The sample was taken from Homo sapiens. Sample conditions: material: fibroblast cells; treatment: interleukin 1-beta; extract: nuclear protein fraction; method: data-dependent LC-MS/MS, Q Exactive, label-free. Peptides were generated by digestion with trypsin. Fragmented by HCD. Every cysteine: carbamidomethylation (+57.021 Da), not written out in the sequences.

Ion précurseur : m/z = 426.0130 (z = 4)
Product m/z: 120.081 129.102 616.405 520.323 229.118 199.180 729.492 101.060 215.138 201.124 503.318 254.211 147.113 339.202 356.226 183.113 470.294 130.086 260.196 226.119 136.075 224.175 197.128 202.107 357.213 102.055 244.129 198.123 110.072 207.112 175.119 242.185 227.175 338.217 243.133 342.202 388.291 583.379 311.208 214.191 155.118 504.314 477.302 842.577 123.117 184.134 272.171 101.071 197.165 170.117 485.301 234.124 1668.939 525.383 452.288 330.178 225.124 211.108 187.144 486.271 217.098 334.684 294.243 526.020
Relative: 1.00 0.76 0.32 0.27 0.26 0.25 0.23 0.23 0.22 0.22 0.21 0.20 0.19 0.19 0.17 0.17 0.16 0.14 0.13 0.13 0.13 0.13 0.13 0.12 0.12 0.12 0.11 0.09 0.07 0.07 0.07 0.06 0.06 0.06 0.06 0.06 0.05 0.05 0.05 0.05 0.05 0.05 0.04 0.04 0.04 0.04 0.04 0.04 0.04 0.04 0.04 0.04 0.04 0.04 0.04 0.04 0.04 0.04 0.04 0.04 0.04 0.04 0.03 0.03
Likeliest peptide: KLNFQVELLLDKLK (confidence 99%)
PTMs: none; Error: -0.4 ppm; Bond coverage: 9 of 13; Protein: Integrin alpha-V (ITGAV, P06756); Organism: Homo sapiens; Precursor neutral mass: 1700.023 Da
Explained peaks: imm(F) (120.081), y1-H2O+ (129.102), y5+ (616.405), y6+ (729.492), y4+ (503.318), y1+ (147.113), b3-NH3+ (339.202), b3+ (356.226), LLDK internal (470.294), y1-NH3+ (130.086), y2+ (260.196), b2-H2O+ (224.175), LDK internal (357.213), imm(E) (102.055), b2+ (242.185), b3-H2O+ (338.217), VEL internal (342.202), y3+ (388.291), a2+ (214.191), y8-H2O++ (477.302), y7+ (842.577), imm(Q) (101.071), y4-H2O+ (485.301), b4-NH3+ (486.271)